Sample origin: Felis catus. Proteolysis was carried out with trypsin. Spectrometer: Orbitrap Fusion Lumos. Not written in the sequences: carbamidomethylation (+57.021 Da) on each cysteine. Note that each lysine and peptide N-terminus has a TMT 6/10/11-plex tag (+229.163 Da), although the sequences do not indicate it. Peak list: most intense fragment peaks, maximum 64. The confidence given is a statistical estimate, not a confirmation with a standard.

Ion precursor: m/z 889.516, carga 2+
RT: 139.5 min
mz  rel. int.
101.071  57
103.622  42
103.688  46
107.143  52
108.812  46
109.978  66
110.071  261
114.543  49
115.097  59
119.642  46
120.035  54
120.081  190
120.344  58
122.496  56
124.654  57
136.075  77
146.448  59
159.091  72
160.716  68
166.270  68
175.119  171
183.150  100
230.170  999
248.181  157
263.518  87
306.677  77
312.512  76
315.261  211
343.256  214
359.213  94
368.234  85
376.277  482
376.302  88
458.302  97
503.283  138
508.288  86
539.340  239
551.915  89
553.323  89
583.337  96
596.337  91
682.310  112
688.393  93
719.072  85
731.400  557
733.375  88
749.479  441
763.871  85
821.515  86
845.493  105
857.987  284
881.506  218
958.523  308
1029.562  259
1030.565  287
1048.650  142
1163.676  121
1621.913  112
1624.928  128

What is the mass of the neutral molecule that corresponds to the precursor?
A neutral mass of 1777.017 Da follows from (m/z − 1.00728) × 2.

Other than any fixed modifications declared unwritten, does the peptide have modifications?
No.

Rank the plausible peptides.
  ICLDLNAPLYK (99%)

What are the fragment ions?
136.08	imm Y
230.17	intact tag
315.26	a1
343.26	b1
376.28	y1
503.28	b2
539.34	y2
731.40	b4
749.48	y4
958.52	b6
1029.56	b7
1030.57	b7 isotope

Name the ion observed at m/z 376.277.
That's y1 at m/z 376.277, in other words the last residue (K), charge 1+.

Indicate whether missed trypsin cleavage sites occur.
No missed sites.

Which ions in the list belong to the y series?
y1, y2 and y4.